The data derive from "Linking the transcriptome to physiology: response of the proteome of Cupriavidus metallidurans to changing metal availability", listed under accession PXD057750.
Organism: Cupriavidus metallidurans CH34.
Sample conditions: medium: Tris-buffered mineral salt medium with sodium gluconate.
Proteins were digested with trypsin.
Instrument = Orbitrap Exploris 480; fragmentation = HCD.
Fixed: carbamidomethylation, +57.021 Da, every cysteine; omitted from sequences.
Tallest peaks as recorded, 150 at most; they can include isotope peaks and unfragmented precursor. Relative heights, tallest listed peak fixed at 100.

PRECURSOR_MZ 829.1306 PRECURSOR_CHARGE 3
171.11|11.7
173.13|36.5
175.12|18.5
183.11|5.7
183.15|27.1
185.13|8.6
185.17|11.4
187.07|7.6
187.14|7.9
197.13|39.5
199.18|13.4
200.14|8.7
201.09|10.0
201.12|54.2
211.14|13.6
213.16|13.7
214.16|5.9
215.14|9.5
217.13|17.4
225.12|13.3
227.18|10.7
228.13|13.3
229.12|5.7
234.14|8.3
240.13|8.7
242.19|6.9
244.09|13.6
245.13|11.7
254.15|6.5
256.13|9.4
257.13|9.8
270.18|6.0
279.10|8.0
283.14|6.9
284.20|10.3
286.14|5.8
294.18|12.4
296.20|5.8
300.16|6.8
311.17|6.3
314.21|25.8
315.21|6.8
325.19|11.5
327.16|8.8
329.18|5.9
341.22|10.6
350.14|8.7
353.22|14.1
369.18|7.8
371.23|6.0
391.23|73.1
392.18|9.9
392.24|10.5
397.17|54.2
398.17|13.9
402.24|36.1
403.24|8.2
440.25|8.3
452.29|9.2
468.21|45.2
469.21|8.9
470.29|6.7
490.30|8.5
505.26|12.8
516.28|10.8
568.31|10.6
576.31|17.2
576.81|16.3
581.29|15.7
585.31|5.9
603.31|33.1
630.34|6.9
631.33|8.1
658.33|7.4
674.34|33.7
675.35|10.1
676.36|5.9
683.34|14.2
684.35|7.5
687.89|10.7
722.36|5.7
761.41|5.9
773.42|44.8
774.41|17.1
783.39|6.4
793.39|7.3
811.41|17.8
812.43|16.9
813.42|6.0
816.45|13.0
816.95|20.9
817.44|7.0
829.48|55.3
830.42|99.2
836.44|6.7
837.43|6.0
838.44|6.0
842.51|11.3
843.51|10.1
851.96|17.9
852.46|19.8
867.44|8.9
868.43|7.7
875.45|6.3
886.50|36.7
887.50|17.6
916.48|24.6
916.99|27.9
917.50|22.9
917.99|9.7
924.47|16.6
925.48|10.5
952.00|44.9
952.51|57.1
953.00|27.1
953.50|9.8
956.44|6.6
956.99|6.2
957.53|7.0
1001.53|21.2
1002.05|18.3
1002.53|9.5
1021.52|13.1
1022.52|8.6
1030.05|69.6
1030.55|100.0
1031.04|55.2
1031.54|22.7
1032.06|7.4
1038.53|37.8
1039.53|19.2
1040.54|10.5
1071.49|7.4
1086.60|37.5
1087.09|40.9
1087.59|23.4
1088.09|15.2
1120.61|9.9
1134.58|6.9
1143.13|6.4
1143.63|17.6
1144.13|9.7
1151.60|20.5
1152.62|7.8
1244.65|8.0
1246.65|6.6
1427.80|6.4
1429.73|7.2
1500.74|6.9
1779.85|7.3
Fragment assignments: a2 = 173.13 | y1 = 175.12 | b2-H2O = 183.11 | b2 = 201.12 | internal GVA = 228.13 | internal IGV = 270.18 | internal IIG = 284.20 | b3-H2O = 296.20 | internal VAE = 300.16 | b3 = 314.21 | b3 isotope = 315.21 | internal QLV = 341.22 | y12++ = 687.89 | y15++ = 816.45 | y15++ isotope = 816.95 | y16++ = 851.96 | y16++ isotope = 852.46 | y17++ = 916.48 | y17++ isotope = 916.99 | y8 = 917.50 | y18++ = 952.00 | y18++ isotope = 952.51 | y18++ 2nd isotope = 953.00 | y18++ 3rd isotope = 953.50 | y19++ = 1001.53 | y20-NH3++ = 1021.52 | y20++ = 1030.05 | y20++ isotope = 1030.55 | y20++ 2nd isotope = 1031.04 | y20++ 3rd isotope = 1031.54 | y21++ = 1086.60 | y22++ = 1143.13 | y11-NH3 = 1244.65
Ranked matches:
  SIIIGVAEAGAEISTRPFQLVTGR (fairly confident)
Modifications: none
Chemical formula: C110H185N31O34
Monoisotopic mass: 2484.3700 Da
Share of listed intensity explained: 33%
Cleavages seen: 11 of 23
Protein match: S-(hydroxymethyl)glutathione dehydrogenase (frmA, Q1LDY0)
Protein's organism: Cupriavidus metallidurans